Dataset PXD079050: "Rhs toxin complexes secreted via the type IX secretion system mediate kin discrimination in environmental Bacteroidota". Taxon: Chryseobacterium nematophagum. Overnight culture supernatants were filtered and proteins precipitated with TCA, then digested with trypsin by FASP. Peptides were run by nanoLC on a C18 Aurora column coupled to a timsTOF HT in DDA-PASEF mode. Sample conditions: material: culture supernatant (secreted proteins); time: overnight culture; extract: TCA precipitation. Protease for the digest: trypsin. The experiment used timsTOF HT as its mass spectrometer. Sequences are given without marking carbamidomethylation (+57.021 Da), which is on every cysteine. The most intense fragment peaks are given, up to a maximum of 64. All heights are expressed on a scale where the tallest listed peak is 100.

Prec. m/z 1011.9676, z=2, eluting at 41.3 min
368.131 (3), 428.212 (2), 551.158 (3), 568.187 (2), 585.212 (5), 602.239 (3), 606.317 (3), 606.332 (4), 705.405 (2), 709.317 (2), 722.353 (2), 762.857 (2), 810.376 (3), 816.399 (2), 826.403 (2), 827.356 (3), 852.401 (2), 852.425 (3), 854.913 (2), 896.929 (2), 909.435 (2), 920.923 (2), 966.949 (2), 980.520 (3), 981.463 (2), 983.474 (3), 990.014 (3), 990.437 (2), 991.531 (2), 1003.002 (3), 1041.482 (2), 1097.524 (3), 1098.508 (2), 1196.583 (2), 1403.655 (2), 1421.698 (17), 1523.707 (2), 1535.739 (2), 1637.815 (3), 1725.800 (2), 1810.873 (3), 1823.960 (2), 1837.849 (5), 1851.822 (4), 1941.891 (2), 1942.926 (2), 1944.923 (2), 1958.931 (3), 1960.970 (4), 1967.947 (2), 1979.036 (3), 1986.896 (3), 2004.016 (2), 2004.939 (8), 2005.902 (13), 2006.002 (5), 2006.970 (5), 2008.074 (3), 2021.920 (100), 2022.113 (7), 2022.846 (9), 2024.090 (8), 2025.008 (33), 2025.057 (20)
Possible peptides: {"GQMGNNPQVNMM[Oxidation]VSQMLK": 0.80, "GQMGNNPQVNM[Oxidation]MVSQMLK": 0.20}
Localization is not certain.
Neutral mass: 2021.921 Da
Annotated peaks for the first candidate:
585.212  b6-NH3+
602.239  b6+
606.332  y5+
705.405  y6+
816.399  y14-H2O++
827.356  b8+
852.425  y7+
983.474  y8+
1097.524  y9+
1196.583  y10+
1421.698  y12+
1535.739  y13+
1837.849  y16+